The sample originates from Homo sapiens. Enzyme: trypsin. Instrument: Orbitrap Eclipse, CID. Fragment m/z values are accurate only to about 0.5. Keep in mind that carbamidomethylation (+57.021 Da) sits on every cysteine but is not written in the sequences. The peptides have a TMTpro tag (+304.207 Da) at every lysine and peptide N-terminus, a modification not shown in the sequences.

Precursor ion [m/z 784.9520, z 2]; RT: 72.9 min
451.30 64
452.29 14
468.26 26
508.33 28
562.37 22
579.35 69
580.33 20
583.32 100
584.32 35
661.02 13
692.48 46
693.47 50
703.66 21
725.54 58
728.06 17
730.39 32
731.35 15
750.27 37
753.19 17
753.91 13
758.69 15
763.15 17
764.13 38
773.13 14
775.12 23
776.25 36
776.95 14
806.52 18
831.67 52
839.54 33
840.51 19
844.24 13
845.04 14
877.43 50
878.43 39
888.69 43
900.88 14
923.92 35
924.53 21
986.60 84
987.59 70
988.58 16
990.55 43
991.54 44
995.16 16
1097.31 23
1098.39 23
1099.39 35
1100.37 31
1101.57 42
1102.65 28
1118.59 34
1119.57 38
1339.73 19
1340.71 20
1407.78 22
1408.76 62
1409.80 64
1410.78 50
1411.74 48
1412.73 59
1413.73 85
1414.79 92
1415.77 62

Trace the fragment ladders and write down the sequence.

Precursor neutral mass is 1567.889 Da (m/z 784.9520, charge state 2+).

y series, C-terminal end first, starting from the mass of water plus a proton (19.018):
y1 451.30: +432.28 = K(+304.21)
y2 579.35: +128.05 = Q
y3 692.48: +113.13 = L/I
y4 839.54: +147.06 = F
y5 986.60: +147.06 = F
y6 1101.57: +114.97 = D
End of the y ladder to MH+: 467.33 = Y with the terminal +304.21

Starting from a proton (1.007), the b series reads from the N-terminus:
b1 468.26: +467.25 = Y with the terminal +304.21
b2 583.32: +115.06 = D
b3 730.39: +147.07 = F
b4 877.43: +147.04 = F
b5 990.55: +113.12 = L/I
b6 1118.59: +128.04 = Q
What remains between the final b ion and the whole peptide (MH+, less water)? 432.30 = K(+304.21)

Match = YDFFIQK, mass (calc.) = 1567.890 Da. The ladders do not distinguish L from I.

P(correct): 99%
Peak identities:
- y(1), 451.30
- y(1) 13C, 452.29
- b(1), 468.26
- y(2)-NH3, 562.37
- y(2), 579.35
- y(2) 13C, 580.33
- b(2), 583.32
- b(2) 13C, 584.32
- y(3), 692.48
- b(3), 730.39
- b(3) 13C, 731.35
- precursor-H2O^2, 776.25
- y(4), 839.54
- y(4) 13C, 840.51
- b(4), 877.43
- y(5), 986.60
- b(5), 990.55
- y(6), 1101.57
- y(6) 13C, 1102.65
- b(6), 1118.59